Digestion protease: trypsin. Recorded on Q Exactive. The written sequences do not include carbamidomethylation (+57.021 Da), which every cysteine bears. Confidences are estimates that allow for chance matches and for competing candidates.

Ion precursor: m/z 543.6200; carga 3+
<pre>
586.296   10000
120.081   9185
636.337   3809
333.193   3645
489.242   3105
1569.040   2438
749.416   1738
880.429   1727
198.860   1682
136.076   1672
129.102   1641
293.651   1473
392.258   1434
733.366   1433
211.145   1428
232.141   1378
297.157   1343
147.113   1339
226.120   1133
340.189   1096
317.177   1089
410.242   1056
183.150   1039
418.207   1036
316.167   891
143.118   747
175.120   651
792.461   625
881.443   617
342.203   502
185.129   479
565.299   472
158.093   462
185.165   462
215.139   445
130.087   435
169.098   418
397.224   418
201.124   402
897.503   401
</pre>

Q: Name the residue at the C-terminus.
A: Residue: arginine (R).

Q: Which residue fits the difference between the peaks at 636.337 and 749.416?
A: The spacing of 113.079 matches leucine or isoleucine (L/I), whose residue mass is 113.084.

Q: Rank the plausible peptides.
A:
* PLEPQALFFPAGEGR (prob. 99%)

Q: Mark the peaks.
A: 120.081 = immonium F, 158.093 = y1-NH3, 169.098 = internal PA, 175.120 = y1, 183.150 = a2, 185.129 = internal AL, 211.145 = b2, 226.120 = internal PQ, 232.141 = y2, 293.651 = y6++, 297.157 = internal PQA, 316.167 = internal FPA, 340.189 = b3, 410.242 = internal PQAL, 418.207 = y4, 489.242 = y5, 565.299 = b5, 586.296 = y6, 636.337 = b6, 733.366 = y7, 749.416 = b7, 880.429 = y8